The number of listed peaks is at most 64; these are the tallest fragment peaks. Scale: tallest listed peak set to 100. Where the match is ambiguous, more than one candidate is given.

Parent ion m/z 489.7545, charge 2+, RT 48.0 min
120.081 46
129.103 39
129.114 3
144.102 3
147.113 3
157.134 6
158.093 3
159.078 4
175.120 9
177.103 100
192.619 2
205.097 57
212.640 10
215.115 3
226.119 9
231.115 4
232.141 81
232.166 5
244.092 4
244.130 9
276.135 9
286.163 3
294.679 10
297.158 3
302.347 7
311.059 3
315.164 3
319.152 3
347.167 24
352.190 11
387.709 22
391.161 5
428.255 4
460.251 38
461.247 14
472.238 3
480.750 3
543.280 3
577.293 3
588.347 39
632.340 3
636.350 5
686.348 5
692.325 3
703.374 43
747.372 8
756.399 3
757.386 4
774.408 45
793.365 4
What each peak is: a2 (177.103), y2 (232.141), b2 (205.097), immonium F (120.081), y7 (774.408), y6 (703.374), y5 (588.347), y4 (460.251), y3 (347.167), y7^2+ (387.709), y8^2+ (461.247), y6^2+ (352.190), y5^2+ (294.679), b3 (276.135), y1 (175.120), int DK (244.130), b7 (747.372), b4 (391.161), y6-NH3 (686.348), y7-NH3 (757.386), b6 (632.340), immonium R (129.114), y1-NH3 (158.093), int DKID (472.238), int ADK (315.164), y2-NH3 (215.115), y7-H2O (756.399), p-H2O^2+ (480.750), y5-NH3^2+ (286.163)
Interpretation: GFADKIDGR
Conf.: 0.99
Modified residues: none
Elemental formula: C42H67N13O14
Monoisotopic mass: 977.4930 Da
Matched intensity: 83%
Bonds covered: 8 of 8
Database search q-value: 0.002
Source protein: Potassium-activated aldehyde dehydrogenase, mitochondrial (ALD4, P46367)
Organism: Saccharomyces cerevisiae
Measured neutral mass: 977.494 Da
Peptide ends: one end was not made by the enzyme
Residues whose order the peaks leave open: none

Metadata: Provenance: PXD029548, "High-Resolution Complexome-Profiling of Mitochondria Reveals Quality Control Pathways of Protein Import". The biological source of the sample is Saccharomyces cerevisiae. Experimental condition: material: isolated mitochondria; extract: digitonin-solubilised protein complexes, blue native gel slice; fraction: gel slice 113. Proteolytic enzyme: trypsin. Instrument of acquisition: Orbitrap Exploris 480.